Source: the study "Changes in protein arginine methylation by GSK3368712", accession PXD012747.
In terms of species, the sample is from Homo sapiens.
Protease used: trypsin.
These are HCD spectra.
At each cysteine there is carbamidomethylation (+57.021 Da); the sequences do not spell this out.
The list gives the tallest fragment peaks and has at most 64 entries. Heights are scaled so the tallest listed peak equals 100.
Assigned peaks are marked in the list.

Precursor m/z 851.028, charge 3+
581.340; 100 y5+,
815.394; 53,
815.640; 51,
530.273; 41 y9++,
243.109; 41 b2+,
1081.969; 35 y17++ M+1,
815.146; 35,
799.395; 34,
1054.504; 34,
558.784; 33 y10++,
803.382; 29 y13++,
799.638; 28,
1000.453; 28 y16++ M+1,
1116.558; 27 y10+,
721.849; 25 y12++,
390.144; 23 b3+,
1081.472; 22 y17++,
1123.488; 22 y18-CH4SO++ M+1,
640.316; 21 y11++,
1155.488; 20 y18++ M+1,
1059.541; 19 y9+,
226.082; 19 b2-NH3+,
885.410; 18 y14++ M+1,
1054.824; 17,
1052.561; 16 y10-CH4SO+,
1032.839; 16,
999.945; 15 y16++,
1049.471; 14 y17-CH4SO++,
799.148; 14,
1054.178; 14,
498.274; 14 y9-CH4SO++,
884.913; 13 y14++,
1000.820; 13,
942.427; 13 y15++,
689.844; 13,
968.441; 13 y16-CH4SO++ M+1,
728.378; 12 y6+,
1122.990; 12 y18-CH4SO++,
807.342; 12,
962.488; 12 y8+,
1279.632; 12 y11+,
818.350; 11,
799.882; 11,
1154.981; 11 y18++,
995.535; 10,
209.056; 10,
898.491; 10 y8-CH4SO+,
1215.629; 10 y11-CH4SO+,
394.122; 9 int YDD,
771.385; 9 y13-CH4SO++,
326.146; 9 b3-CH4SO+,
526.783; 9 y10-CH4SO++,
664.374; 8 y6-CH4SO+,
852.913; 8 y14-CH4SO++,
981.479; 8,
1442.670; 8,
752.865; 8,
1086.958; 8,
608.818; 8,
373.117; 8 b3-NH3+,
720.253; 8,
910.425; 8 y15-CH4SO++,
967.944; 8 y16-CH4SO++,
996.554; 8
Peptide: NQM(+15.99)YDDYYYYGPPHM(+15.99)PPPTR(+14.02), probability 99%
Modifications: oxidation on M3, oxidation on M15 and methylation on R20; Backbone bonds with an ion: 13 of 19; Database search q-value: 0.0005; From protein: Heterogeneous nuclear ribonucleoprotein Q (SYNCRIP, O60506); Species: Homo sapiens; Measured neutral mass: 2550.062 Da; Order taken from the database: N1-Q2, P13-H14, P16-R20